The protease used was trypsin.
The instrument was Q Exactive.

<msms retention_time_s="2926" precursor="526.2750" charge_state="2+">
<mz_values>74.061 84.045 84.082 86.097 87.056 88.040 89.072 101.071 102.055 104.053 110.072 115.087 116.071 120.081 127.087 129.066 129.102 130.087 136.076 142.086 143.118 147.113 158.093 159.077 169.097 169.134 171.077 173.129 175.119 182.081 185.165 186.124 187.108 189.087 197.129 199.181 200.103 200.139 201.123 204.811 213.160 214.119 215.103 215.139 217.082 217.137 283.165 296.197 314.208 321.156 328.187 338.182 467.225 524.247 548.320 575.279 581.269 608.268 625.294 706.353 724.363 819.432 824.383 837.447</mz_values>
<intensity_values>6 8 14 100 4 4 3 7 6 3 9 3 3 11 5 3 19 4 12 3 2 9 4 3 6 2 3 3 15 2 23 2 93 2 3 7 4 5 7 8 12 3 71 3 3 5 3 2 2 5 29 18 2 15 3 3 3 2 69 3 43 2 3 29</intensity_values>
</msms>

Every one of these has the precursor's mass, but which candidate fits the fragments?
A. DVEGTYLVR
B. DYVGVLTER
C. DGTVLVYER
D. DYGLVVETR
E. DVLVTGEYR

Answer: E

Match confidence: firm
Fragment assignments: 86.097 = imm(L/I); 187.108 = a2; 215.103 = b2; 625.294 = y5; 724.363 = y6; 837.447 = y7; 328.187 = b3; 185.165 = VL-CO internal; 338.182 = y2; 175.119 = y1; 524.247 = y4; 136.076 = imm(Y); 213.160 = VL internal; 84.045 = imm(E-H2O); 201.123 = VT internal; 74.061 = imm(T); 102.055 = imm(E); 321.156 = y2-NH3; 158.093 = y1-NH3; 88.040 = a1; 706.353 = y6-H2O; 173.129 = VT-CO internal; 159.077 = TG internal; 608.268 = y5-NH3; 314.208 = LVT internal; 819.432 = y7-H2O; 296.197 = LVT-H2O internal; 467.225 = y3